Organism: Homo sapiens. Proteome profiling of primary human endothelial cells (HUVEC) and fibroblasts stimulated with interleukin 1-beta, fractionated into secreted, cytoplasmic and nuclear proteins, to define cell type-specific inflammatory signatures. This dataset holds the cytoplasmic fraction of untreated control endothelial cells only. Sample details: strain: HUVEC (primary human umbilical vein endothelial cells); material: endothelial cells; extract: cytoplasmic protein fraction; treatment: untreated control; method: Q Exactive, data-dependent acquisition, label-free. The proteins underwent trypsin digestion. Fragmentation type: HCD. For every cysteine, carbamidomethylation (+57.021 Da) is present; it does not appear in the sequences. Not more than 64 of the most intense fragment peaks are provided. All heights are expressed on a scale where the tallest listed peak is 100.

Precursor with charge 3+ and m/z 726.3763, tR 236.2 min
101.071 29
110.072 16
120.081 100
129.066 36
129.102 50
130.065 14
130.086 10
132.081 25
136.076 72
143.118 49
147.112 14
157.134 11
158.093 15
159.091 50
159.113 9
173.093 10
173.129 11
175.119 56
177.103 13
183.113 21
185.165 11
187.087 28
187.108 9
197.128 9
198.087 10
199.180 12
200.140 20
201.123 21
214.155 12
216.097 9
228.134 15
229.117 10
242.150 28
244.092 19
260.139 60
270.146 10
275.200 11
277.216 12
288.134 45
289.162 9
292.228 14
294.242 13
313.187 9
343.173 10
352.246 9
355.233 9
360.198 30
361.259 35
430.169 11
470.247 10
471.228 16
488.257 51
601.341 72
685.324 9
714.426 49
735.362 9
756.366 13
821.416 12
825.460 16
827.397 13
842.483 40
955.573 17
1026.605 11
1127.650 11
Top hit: TWWN(deam)QFSVTALQLLQANR
ID confidence: 60%
Lower-ranked matches: TWWNQ(deam)FSVTALQLLQANR (confidence 35%)
Localization is not certain.
Species: Homo sapiens | Precursor neutral mass: 2176.107 Da
Assigned peaks (first sequence):
175.119 → y1
289.162 → y2
360.198 → y3
488.257 → y4
601.341 → y5
714.426 → y6
842.483 → y7
955.573 → y8
1026.605 → y9
1127.650 → y10
288.134 → b2
158.093 → y1-17
343.173 → y3-17
470.247 → y4-18
471.228 → y4-17
825.460 → y7-17
260.139 → a2
159.113 → int(SV-28)
173.093 → int(TA)
173.129 → int(VT-28)
183.113 → int(VT-18)
187.108 → int(SV)
201.123 → int(VT)
214.155 → int(LQ-28)
216.097 → int(N(deam)Q-28)
242.150 → int(LQ)
244.092 → int(N(deam)Q)
313.187 → int(ALQ)
355.233 → int(LQL)
430.169 → int(WN(deam)Q)
101.071 → imm Q
120.081 → imm F
159.091 → imm W